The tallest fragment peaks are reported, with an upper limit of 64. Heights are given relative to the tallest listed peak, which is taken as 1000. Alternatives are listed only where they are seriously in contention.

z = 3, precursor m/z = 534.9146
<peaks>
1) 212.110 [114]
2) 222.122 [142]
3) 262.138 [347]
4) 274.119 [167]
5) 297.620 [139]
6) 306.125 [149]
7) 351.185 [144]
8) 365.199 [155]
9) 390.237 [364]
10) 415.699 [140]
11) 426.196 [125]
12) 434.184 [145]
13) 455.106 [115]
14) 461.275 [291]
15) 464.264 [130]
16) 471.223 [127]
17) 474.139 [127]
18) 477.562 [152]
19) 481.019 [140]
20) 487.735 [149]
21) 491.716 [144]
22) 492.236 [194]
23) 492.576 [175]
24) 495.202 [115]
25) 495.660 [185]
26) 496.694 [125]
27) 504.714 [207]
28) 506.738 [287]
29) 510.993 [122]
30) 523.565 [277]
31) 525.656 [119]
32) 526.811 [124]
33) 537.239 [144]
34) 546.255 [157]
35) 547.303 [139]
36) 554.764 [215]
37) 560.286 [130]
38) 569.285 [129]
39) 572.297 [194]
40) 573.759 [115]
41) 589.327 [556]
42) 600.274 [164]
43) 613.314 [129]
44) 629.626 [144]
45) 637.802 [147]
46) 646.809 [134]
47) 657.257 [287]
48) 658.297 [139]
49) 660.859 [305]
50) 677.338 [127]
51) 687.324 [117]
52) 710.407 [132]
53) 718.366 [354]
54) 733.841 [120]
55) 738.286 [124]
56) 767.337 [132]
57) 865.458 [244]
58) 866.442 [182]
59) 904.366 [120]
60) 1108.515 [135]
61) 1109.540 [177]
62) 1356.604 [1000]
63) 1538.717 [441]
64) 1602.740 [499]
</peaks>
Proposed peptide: M(+15.99)VTM(+15.99)QDFEQAKDK (90%)
Chemical formula: C66H107N17O25S2
Bonds covered: 8 of 12
Stretches of unproven order: M1-V2, T3-M4, Q5-D6, D12-K13
Peak labels:
y2 262.138
y3 390.237
y4 461.275
y5 589.327
y6 718.366
y7 865.458
y9 1108.515
y9^2 554.764
y11 1356.604
b4 495.202
b6 738.286
y5-17 572.297
y9-17^2 546.255

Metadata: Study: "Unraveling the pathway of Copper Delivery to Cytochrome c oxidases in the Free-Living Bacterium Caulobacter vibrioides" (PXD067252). Organism(s): Caulobacter vibrioides NA1000. Conditions of this sample: strain: NA1000; material: whole cells. Enzyme: trypsin. Acquisition instrument: timsTOF Pro.